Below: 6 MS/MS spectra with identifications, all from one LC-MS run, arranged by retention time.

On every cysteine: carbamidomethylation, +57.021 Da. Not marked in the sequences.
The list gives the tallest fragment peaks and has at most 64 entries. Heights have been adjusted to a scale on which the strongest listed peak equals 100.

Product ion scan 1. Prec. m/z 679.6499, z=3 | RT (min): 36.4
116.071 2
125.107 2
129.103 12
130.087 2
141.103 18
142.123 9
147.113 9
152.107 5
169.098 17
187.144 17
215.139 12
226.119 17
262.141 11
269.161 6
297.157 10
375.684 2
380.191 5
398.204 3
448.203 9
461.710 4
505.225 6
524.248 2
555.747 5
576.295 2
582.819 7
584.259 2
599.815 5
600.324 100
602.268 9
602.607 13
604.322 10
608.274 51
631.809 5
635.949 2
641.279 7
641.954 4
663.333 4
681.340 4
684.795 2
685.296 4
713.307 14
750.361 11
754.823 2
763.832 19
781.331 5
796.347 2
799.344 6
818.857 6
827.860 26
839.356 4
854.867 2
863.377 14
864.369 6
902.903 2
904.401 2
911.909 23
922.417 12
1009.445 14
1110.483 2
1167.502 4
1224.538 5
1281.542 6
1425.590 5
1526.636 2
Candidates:
* LTPAGATGSGGGTSGDSSKGEDK, 99%
Formula: C80H133N25O37
Mass error: -0.8 ppm
Taxon: Homo sapiens
Fragment annotation: 608.274 -> y21+++, 827.860 -> y19++, 911.909 -> y21++, 763.832 -> y17++, 141.103 -> int. PA-CO, 226.119 -> int. PAG, 169.098 -> int. PA, 187.144 -> a2, 1009.445 -> y10, 863.377 -> y20++, 713.307 -> y16++, 129.103 -> y1-H2O, 922.417 -> y9, 215.139 -> b2, 262.141 -> y2, 750.361 -> y7, 297.157 -> int. PAGA, 448.203 -> y4, 147.113 -> y1, 641.279 -> y14++, 799.344 -> y18++, 818.857 -> y19-H2O++, 1281.542 -> y14, 505.225 -> y10++, 1224.538 -> y13, 1425.590 -> y16, 555.747 -> y11++, 663.333 -> y6, 1167.502 -> y12, 461.710 -> y9++, 641.954 -> y22+++, 398.204 -> int. PAGAT, 754.823 -> y17-H2O++, 902.903 -> y21-H2O++, 854.867 -> y20-NH3++, 904.401 -> y9-H2O, 375.684 -> y7++, 1110.483 -> y11, 576.295 -> y5, 684.795 -> y15++, 130.087 -> y1-NH3, 584.259 -> y12++, 1526.636 -> y17

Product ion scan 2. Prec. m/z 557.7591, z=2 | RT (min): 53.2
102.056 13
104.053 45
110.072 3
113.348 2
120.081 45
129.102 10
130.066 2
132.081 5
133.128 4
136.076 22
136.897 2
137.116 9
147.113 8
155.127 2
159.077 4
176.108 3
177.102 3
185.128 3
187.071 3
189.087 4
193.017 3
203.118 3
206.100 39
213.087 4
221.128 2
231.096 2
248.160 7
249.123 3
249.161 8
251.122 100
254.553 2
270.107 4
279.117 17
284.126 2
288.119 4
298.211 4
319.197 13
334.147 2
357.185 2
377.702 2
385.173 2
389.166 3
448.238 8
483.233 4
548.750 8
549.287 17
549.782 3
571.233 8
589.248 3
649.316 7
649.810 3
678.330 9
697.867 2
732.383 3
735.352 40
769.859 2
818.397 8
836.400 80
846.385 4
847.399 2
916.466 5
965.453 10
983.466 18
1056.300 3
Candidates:
* MFTGETEATK, 99%
Formula: C47H75N11O18S
Mass error: +2.2 ppm
Taxon: Homo sapiens
Fragment annotation: 251.122 -> a2, 836.400 -> y8, 104.053 -> Imm-M, 120.081 -> Imm-F, 735.352 -> y7, 983.466 -> y9, 549.287 -> y5, 279.117 -> b2, 102.056 -> Imm-E, 319.197 -> y3, 129.102 -> y1-H2O, 965.453 -> y9-H2O, 678.330 -> y6, 147.113 -> y1, 548.750 -> precursor-H2O++, 448.238 -> y4, 248.160 -> y2, 288.119 -> int. TGE, 270.107 -> int. TGE-H2O, 483.233 -> y9-H2O++, 159.077 -> int. TG, 213.087 -> int. ET-H2O, 249.123 -> int. FT, 389.166 -> int. TGET, 187.071 -> int. GE, 221.128 -> int. FT-CO, 231.096 -> int. ET

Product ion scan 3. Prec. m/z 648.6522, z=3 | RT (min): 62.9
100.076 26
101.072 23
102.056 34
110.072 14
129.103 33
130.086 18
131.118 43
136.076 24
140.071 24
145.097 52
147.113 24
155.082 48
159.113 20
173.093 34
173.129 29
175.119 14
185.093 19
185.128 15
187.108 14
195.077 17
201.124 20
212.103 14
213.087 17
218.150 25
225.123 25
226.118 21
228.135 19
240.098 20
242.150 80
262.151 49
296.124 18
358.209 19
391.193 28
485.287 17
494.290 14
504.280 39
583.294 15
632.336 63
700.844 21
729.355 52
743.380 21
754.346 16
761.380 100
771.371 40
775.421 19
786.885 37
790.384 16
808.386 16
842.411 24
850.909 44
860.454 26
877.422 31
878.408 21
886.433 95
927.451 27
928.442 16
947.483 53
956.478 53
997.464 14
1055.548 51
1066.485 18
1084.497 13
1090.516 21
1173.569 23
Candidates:
* ATAQNREPESVEQLESR, 99%
Formula: C78H130N26O32
Mass error: +0.2 ppm
Taxon: Homo sapiens
Fragment annotation: 761.380 -> y6, 886.433 -> y15++, 242.150 -> int. QL, 632.336 -> y5, 947.483 -> y8, 145.097 -> a2, 262.151 -> y2, 155.082 -> b2-H2O, 850.909 -> y14++, 771.371 -> b7, 504.280 -> y4, 786.885 -> y13++, 173.093 -> b2, 102.056 -> Imm-E, 877.422 -> y15-H2O++, 391.193 -> y3, 860.454 -> y7, 842.411 -> y14-NH3++, 101.072 -> Imm-Q, 1173.569 -> y10, 226.118 -> b3-H2O, 743.380 -> y6-H2O, 159.113 -> int. SV-CO, 1066.485 -> b10-H2O, 928.442 -> y16-NH3++, 754.346 -> b7-NH3, 583.294 -> b11-H2O++, 187.108 -> int. SV, 997.464 -> b9, 175.119 -> y1, 1084.497 -> b10

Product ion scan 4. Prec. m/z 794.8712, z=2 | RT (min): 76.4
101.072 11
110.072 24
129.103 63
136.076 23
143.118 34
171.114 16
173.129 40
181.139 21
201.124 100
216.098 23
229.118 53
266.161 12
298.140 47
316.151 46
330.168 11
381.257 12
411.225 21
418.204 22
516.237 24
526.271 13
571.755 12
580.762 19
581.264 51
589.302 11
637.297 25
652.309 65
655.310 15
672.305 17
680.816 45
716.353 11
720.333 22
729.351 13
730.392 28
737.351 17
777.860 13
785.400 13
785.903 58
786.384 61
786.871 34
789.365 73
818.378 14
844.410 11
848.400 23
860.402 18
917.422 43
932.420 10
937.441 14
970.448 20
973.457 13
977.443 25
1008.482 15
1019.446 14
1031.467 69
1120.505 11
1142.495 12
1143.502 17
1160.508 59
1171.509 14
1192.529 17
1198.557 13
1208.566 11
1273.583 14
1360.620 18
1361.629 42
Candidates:
* DLSLENGAHAYNRE, 99%
Formula: C66H101N21O25
Mass error: +0.1 ppm
Taxon: Homo sapiens
Fragment annotation: 201.124 -> a2, 789.365 -> y6, 1031.467 -> y9, 652.309 -> y5, 1160.508 -> y10, 229.118 -> b2, 581.264 -> y4, 298.140 -> b3-H2O, 316.151 -> b3, 680.816 -> y12++, 917.422 -> y8, 637.297 -> y11++, 516.237 -> y9++, 110.072 -> Imm-H, 136.076 -> Imm-Y, 418.204 -> y3, 411.225 -> b4-H2O, 580.762 -> y10++, 860.402 -> y7, 1360.620 -> y12, 737.351 -> y13++, 672.305 -> y12-NH3++, 1008.482 -> b10, 1273.583 -> y11, 937.441 -> b9, 729.351 -> b7, 571.755 -> y10-H2O++, 1142.495 -> y10-H2O, 330.168 -> int. SLE

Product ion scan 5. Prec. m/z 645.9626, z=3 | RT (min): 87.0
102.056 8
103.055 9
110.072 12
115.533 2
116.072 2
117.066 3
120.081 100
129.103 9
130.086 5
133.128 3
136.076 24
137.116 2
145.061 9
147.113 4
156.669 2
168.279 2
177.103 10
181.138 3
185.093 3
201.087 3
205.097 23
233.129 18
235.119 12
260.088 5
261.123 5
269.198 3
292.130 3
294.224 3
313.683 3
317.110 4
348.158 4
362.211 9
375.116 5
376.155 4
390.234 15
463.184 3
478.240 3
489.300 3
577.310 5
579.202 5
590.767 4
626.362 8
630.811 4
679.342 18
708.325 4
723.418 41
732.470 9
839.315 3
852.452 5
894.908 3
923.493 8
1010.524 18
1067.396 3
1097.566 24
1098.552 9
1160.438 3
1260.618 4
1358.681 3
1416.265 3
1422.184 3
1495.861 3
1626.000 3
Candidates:
* FGSGDDPYSSAEPHVSGVK, 99%
Formula: C84H122N22O31
Mass error: +0.7 ppm
Taxon: Homo sapiens
Fragment annotation: 120.081 -> Imm-F, 723.418 -> y7, 136.076 -> Imm-Y, 1097.566 -> y11, 205.097 -> b2, 233.129 -> int. PY-CO, 1010.524 -> y10, 679.342 -> y13++, 390.234 -> y4, 110.072 -> Imm-H, 235.119 -> int. PH, 177.103 -> a2, 362.211 -> y7++, 129.103 -> y1-H2O, 145.061 -> int. GS, 626.362 -> y6, 923.493 -> y9, 102.056 -> Imm-E, 130.086 -> y1-NH3, 261.123 -> int. PY, 577.310 -> int. PHVSGV, 375.116 -> int. SGDD, 579.202 -> b6, 852.452 -> y8, 260.088 -> int. SGD, 147.113 -> y1, 317.110 -> int. GSGD, 348.158 -> int. PYS, 630.811 -> y12++, 1260.618 -> y12, 489.300 -> y5, 463.184 -> int. DPYS, 313.683 -> y6++, 839.315 -> b8, 894.908 -> y18++, 292.130 -> b3, 478.240 -> int. PHVSG, 117.066 -> int. GS-CO, 201.087 -> int. AE

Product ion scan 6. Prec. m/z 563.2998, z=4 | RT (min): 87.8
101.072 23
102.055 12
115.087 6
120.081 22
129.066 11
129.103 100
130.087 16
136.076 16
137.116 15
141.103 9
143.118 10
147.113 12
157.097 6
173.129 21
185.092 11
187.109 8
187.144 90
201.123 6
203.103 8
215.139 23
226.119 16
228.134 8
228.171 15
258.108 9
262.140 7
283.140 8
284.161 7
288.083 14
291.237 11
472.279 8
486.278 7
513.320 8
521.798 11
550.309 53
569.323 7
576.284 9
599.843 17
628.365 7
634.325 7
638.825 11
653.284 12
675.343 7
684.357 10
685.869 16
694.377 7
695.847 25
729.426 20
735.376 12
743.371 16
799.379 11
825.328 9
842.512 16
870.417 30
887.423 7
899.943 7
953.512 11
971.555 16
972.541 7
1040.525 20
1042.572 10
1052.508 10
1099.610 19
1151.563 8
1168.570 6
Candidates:
* VKPQGPSADGDVGAELTRPLDK, 99%
Formula: C96H160N28O34
Mass error: +2.2 ppm
Taxon: Homo sapiens
Fragment annotation: 129.103 -> y1-H2O, 550.309 -> y10++, 101.072 -> Imm-Q, 729.426 -> y6, 1099.610 -> y10, 599.843 -> y11++, 743.371 -> y14++, 842.512 -> y7, 685.869 -> y13++, 130.087 -> y1-NH3, 971.555 -> y8, 228.171 -> b2, 288.083 -> int. DGD, 102.055 -> Imm-E, 147.113 -> y1, 521.798 -> y9++, 1052.508 -> b11, 258.108 -> int. GAE, 576.284 -> b12++, 472.279 -> y4, 1151.563 -> b12, 228.134 -> int. VGA, 283.140 -> int. PQG, 262.140 -> y2, 486.278 -> y8++, 694.377 -> b7

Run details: The specimen is from Homo sapiens. The study asks how similar mesenchymal stem cells derived from human embryonic stem cells are to bone marrow-derived mesenchymal stem cells, using the parental embryonic stem cells as reference, by RNA-seq and SILAC proteomics. For proteomics, the three cell types were SILAC-labelled (light, medium, heavy) and mixed 1:1:1. Each mix was split into cytosolic, nuclear and chromatin-bound fractions in three replicates, and each was analysed in 12 peptide fractions. Recorded for this sample: material: cultured cells; method: SILAC triplex (light, medium, heavy), Q Exactive HCD DDA; mixed cell types: embryonic stem cells, embryonic stem cell-derived MSC, bone marrow-derived MSC; extract: nuclear protein fraction; fraction: 2. Which fragmentation method? HCD.